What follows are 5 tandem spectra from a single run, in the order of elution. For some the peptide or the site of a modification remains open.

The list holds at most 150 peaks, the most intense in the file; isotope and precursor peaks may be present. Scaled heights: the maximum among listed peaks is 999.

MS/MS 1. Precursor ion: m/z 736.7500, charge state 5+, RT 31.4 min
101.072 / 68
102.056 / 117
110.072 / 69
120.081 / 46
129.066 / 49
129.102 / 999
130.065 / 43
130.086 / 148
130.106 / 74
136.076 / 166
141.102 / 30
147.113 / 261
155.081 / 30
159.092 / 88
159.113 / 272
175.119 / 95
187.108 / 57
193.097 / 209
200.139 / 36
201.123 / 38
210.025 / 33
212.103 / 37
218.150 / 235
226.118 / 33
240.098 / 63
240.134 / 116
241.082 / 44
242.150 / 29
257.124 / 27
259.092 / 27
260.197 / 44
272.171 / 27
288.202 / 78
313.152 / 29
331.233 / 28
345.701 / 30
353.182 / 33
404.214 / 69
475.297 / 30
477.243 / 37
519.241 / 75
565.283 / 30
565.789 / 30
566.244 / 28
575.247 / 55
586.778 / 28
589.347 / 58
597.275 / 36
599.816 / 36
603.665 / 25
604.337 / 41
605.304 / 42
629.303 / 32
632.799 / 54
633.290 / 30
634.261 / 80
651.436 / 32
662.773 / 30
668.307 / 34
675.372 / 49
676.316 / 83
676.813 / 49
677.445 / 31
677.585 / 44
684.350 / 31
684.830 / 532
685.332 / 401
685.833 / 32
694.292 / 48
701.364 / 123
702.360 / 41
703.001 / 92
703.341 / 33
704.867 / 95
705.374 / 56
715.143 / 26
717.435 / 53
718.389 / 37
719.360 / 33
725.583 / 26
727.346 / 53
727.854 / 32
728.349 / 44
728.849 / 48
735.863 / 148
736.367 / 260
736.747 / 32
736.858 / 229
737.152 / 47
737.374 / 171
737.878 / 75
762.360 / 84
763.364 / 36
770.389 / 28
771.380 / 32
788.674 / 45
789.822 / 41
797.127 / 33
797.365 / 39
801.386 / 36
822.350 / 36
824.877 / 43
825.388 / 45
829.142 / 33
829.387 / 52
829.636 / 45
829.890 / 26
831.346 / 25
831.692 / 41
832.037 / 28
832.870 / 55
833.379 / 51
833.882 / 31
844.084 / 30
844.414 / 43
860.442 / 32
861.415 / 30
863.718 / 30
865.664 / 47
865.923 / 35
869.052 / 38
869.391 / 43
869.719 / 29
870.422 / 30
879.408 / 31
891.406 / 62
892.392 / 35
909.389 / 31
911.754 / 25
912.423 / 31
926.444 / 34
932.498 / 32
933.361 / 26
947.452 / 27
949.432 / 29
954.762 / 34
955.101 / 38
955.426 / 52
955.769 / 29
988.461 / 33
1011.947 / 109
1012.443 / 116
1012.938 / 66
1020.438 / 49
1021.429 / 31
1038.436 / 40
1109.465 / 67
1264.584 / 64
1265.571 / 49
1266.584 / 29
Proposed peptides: {"GYKQQLVEKLQ(deam)GERKEADGEQDEEEKDDGEAK": "fair", "GYKQQLVEKLQGERKEADGEQDEEEKDDGEAK at M+1": "speculative", "GYKQQLVEKLQGERKEADGEQ(deam)DEEEKDDGEAK": "speculative"}
Interpreted peaks for the first candidate: 101.072 [Imm-Q], 102.056 [Imm-E], 129.102 [y1-H2O], 130.086 [y1-NH3], 130.106 [y1-H2O isotope], 136.076 [Imm-Y], 147.113 [y1], 193.097 [a2], 200.139 [y2-H2O], 201.123 [y2-NH3], 218.150 [y2], 404.214 [y4], 477.243 [b4], 519.241 [y5], 566.244 [y10-H2O²⁺], 575.247 [y10²⁺], 605.304 [b5], 634.261 [y6], 701.364 [b18³⁺], 718.389 [b6], 736.747 [precursor⁵⁺], 762.360 [y7], 763.364 [y7 isotope], 788.674 [y21³⁺], 789.822 [y14²⁺], 831.692 [y22³⁺], 891.406 [y8], 1020.438 [y9]

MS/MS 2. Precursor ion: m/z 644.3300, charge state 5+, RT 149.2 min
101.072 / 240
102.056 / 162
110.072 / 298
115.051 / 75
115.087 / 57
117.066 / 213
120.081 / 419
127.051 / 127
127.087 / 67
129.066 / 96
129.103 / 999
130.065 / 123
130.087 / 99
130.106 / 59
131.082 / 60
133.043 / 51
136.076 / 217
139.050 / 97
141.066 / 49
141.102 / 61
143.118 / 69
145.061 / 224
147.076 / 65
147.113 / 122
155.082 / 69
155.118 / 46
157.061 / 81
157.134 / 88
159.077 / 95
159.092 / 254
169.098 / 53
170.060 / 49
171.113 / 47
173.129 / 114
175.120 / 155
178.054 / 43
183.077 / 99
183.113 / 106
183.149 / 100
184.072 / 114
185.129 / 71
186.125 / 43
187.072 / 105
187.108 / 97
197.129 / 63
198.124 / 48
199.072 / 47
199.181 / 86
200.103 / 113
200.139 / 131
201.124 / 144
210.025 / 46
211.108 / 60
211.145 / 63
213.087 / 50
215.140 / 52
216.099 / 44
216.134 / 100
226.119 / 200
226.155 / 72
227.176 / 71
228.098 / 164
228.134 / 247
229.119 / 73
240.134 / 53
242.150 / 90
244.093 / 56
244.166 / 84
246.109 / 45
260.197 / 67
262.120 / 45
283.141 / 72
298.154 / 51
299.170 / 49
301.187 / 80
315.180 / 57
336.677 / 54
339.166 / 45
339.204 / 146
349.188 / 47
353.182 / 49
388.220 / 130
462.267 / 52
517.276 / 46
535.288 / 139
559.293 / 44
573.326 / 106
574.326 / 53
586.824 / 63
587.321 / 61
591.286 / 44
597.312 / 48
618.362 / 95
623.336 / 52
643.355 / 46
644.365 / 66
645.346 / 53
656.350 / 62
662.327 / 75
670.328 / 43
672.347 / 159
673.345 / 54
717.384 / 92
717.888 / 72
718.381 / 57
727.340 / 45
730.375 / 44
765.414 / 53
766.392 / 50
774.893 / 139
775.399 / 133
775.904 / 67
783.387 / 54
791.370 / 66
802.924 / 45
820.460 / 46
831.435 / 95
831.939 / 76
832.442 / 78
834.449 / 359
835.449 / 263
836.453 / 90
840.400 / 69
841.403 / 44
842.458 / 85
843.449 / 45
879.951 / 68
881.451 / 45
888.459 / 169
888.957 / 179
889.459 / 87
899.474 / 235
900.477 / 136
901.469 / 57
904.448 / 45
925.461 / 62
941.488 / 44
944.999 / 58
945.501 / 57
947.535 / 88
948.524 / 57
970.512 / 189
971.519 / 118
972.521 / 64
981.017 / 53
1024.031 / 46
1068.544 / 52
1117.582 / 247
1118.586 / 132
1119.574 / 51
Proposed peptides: {"GSGGEWKGPQVSSALNLDTSKFAGGLHFSGPK at M+1": "good"}
Interpreted peaks: 101.072 [Imm-Q], 102.056 [Imm-E], 110.072 [Imm-H], 117.066 [a2], 120.081 [Imm-F], 127.051 [b2-H2O], 129.103 [y1-H2O], 130.087 [y1-NH3], 130.106 [y1-H2O isotope], 145.061 [b2], 147.113 [y1], 159.092 [Imm-W], 184.072 [b3-H2O], 226.155 [y2-H2O], 228.098 [internal SSA-H2O], 228.134 [internal GGL], 244.093 [internal GGE], 244.166 [y2], 246.109 [internal SSA], 283.141 [internal GPQ], 299.170 [internal ALN], 301.187 [y3], 336.677 [y6²⁺], 388.220 [y4], 517.276 [y5-H2O], 535.288 [y5], 559.293 [y11²⁺], 623.336 [y12²⁺], 672.347 [y6], 673.345 [y6 isotope], 717.384 [y14²⁺], 717.888 [y14²⁺ isotope], 774.893 [y15²⁺], 775.399 [y15²⁺ isotope], 775.904 [y15²⁺ 2nd isotope], 831.435 [y16²⁺], 831.939 [y16²⁺ isotope], 832.442 [y16²⁺ 2nd isotope], 842.458 [y8], 879.951 [y17-NH3²⁺], 888.459 [y17²⁺], 888.957 [y17²⁺ isotope], 889.459 [y17²⁺ 2nd isotope], 899.474 [y9], 900.477 [y9 isotope], 944.999 [y18²⁺], 945.501 [y18²⁺ isotope], 970.512 [y10], 971.519 [y10 isotope], 972.521 [y10 2nd isotope], 1024.031 [y20²⁺], 1117.582 [y11], 1118.586 [y11 isotope]

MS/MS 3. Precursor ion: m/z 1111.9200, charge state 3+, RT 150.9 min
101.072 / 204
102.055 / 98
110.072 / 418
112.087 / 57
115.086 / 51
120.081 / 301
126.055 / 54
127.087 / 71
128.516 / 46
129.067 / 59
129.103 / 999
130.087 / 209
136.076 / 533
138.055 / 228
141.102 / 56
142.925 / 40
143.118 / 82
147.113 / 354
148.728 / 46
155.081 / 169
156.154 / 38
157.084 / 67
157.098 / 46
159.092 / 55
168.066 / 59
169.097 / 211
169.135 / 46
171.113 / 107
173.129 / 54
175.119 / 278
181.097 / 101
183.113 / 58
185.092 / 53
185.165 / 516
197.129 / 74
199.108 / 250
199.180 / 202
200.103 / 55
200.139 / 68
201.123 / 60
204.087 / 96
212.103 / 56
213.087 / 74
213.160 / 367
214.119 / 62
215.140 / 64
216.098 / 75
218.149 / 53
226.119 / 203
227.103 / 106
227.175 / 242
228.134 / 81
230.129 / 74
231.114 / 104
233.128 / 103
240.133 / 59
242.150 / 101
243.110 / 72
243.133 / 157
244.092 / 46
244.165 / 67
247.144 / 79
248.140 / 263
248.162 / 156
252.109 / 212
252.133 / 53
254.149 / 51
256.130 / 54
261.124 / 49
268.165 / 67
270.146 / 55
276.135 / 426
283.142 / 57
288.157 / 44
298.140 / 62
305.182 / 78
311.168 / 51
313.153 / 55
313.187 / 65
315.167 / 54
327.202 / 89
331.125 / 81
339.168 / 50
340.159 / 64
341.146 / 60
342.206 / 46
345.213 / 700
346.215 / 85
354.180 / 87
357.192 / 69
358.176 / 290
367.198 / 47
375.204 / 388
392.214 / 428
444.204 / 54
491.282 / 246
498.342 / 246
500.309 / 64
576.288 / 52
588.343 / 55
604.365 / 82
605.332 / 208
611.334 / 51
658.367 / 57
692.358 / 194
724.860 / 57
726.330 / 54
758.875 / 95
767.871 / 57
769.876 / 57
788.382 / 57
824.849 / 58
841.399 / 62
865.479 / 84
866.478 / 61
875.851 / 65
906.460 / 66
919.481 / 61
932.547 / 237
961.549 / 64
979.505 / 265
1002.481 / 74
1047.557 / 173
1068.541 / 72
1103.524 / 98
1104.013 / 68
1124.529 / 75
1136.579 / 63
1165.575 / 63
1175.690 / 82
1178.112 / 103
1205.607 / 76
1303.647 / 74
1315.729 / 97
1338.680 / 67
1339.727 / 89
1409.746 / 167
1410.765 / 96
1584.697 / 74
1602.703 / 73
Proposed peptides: {"VLESVTVHNPENQSYLIAYKDSQLIVSSAK at M+1": "fair", "VLESVTVHNPEN(deam)QSYLIAYKDSQLIVSSAK": "speculative", "VLESVTVHNPENQ(deam)SYLIAYKDSQLIVSSAK": "speculative"}
Interpreted peaks for the first candidate: 101.072 [Imm-Q], 102.055 [Imm-E], 110.072 [Imm-H], 129.103 [y1-H2O], 130.087 [y1-NH3], 136.076 [Imm-Y], 147.113 [y1], 185.165 [a2], 200.139 [y2-H2O], 201.123 [y2-NH3], 213.160 [b2], 218.149 [y2], 288.157 [y3-NH3], 305.182 [y3], 331.125 [internal DSQ], 341.146 [internal NPE], 342.206 [b3], 392.214 [y4], 491.282 [y5], 588.343 [y11²⁺], 604.365 [y6], 611.334 [b6-H2O], 758.875 [b14-H2O²⁺], 767.871 [b14²⁺], 865.479 [b8], 866.478 [b8 isotope], 932.547 [y9], 1047.557 [y10], 1205.607 [b11], 1409.746 [y13]

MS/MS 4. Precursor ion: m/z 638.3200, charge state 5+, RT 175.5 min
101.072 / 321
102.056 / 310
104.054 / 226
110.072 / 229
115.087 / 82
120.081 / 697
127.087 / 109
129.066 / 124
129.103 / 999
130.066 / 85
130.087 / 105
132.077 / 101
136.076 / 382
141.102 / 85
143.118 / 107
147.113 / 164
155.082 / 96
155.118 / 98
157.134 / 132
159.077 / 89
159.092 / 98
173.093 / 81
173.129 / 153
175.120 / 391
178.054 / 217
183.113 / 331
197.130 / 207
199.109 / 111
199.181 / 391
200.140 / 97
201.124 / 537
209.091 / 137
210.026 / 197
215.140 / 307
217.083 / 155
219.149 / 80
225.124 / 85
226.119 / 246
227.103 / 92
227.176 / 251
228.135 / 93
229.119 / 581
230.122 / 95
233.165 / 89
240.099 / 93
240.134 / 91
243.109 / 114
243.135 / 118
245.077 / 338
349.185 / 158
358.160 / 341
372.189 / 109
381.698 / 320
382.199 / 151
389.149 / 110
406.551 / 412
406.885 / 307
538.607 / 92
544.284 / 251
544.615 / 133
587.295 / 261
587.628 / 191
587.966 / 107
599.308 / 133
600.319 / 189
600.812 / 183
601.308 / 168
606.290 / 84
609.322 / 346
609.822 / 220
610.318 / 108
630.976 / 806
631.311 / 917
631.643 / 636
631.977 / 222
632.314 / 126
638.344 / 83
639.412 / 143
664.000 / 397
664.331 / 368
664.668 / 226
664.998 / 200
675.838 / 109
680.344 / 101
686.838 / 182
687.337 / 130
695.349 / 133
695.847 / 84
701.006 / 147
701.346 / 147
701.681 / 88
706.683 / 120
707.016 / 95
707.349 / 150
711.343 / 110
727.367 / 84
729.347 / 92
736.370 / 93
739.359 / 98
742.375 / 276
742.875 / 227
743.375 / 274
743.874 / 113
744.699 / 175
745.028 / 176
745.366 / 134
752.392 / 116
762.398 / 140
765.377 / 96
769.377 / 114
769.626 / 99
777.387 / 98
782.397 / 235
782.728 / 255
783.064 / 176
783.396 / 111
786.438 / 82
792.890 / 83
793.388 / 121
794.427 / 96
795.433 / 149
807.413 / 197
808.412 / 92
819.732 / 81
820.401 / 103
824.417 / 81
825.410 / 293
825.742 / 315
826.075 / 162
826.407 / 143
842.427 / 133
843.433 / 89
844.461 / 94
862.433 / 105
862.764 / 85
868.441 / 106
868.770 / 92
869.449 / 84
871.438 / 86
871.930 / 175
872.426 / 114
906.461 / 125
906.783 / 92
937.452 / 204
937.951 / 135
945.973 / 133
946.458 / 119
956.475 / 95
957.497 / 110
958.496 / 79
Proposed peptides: {"IDEINKELNQVMEQ(deam)LGDARIDRQESSR": "tentative", "IDEINKELN(deam)QVMEQLGDARIDRQESSR": "speculative", "IDEINKELNQ(deam)VMEQLGDARIDRQESSR": "speculative", "IDEINKELNQVMEQLGDARIDRQESSR at M+1": "speculative"}
Interpreted peaks for the first candidate: 101.072 [Imm-Q], 102.056 [Imm-E], 104.054 [Imm-M], 175.120 [y1], 201.124 [a2], 229.119 [b2], 230.122 [b2 isotope], 349.185 [y3], 358.160 [b3], 372.189 [internal NKE], 381.698 [y6²⁺], 382.199 [y6²⁺ isotope], 406.551 [y10³⁺], 406.885 [y10³⁺ isotope], 599.308 [b10²⁺], 600.319 [y10-H2O²⁺], 600.812 [y10-NH3²⁺], 606.290 [y5], 609.322 [y10²⁺], 609.822 [y10²⁺ isotope], 610.318 [y10²⁺ 2nd isotope], 686.838 [y12-NH3²⁺], 687.337 [y12-NH3²⁺ isotope], 695.349 [y12²⁺], 695.847 [y12²⁺ isotope], 762.398 [y6], 807.413 [y14-H2O²⁺], 824.417 [b7-H2O], 825.410 [b7-NH3], 826.407 [b7-NH3 isotope], 842.427 [b7], 843.433 [b7 isotope], 868.441 [y22³⁺], 868.770 [y22³⁺ isotope], 871.930 [y15-H2O²⁺], 872.426 [y15-H2O²⁺ isotope], 906.461 [y23³⁺], 937.452 [y16-H2O²⁺], 937.951 [y16-H2O²⁺ isotope], 946.458 [y16²⁺]

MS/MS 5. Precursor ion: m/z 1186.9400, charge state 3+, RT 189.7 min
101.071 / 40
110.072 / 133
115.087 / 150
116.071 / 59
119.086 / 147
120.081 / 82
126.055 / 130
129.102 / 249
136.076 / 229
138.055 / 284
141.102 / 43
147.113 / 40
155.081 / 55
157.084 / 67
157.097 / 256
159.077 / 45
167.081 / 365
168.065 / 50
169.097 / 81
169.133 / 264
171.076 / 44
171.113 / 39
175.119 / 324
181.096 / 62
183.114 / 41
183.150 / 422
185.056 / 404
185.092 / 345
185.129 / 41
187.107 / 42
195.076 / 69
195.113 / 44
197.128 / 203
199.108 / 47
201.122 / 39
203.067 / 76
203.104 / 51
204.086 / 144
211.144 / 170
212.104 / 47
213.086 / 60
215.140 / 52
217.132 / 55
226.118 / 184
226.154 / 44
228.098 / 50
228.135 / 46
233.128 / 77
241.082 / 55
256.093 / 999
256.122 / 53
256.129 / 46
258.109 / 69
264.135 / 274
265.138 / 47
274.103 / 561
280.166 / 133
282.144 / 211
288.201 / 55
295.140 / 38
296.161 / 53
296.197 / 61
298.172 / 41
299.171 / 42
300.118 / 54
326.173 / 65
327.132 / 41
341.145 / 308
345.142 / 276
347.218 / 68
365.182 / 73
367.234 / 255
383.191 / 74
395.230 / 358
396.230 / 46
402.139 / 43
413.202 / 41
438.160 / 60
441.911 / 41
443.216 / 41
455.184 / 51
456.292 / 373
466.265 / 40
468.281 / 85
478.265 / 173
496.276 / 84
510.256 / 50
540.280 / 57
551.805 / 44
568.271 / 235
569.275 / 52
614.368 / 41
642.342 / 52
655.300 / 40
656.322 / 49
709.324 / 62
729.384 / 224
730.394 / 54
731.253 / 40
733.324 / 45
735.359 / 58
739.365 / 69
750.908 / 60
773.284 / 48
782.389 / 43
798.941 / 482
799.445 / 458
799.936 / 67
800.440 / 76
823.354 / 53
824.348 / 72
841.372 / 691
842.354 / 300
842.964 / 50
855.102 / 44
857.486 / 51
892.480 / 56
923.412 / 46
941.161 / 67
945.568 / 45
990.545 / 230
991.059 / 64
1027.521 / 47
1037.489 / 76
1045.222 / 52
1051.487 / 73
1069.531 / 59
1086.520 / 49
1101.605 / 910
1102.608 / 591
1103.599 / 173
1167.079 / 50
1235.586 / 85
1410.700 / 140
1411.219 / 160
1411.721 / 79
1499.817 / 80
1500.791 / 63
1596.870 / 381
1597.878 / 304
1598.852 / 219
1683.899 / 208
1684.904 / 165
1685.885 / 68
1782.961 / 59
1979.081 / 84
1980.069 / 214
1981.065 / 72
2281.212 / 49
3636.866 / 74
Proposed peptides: {"DSAAPSPIPGADN(deam)LSADPVVSPPTSIPFKSGEPALR": "fair", "DSAAPSPIPGADNLSADPVVSPPTSIPFKSGEPALR at M+1": "speculative"}
The extra dalton could be deamidation or an isotope peak.
Interpreted peaks for the first candidate: 120.081 [Imm-F], 175.119 [y1], 185.056 [b2-H2O], 203.067 [b2], 226.118 [internal PGA], 256.093 [b3-H2O], 256.129 [internal APS], 264.135 [internal PSP-H2O], 265.138 [internal PSP-H2O isotope], 274.103 [b3], 282.144 [internal PSP], 288.201 [y2], 296.161 [internal PPT], 296.197 [internal PVV], 327.132 [b4-H2O], 341.145 [internal PGAD], 345.142 [b4], 383.191 [internal ADPV], 395.230 [internal PSPI], 396.230 [internal PSPI isotope], 456.292 [y4], 496.276 [internal PPTSI], 729.384 [y7], 730.394 [y7 isotope], 739.365 [b8], 798.941 [y15²⁺], 799.445 [y15²⁺ isotope], 857.486 [y8], 1101.605 [y10], 1102.608 [y10 isotope], 1410.700 [y28²⁺], 1499.817 [y14], 1596.870 [y15], 1597.878 [y15 isotope], 1598.852 [y32-H2O²⁺], 1683.899 [y16], 1684.904 [y16 isotope], 1782.961 [y17], 1979.081 [y19]

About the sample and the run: Material from Homo sapiens was analysed. Primary PBMCs stimulated and dexamethasone-treated; nuclear proteins extracted and fractionated into four fractions; shotgun LC-MS/MS on a Q Exactive. Sample details: material: peripheral blood mononuclear cells; treatment: inflammatory stimulation plus dexamethasone; extract: nuclear proteins; method: Q Exactive LC-MS/MS. Proteins were digested with trypsin. The fragments were produced by HCD.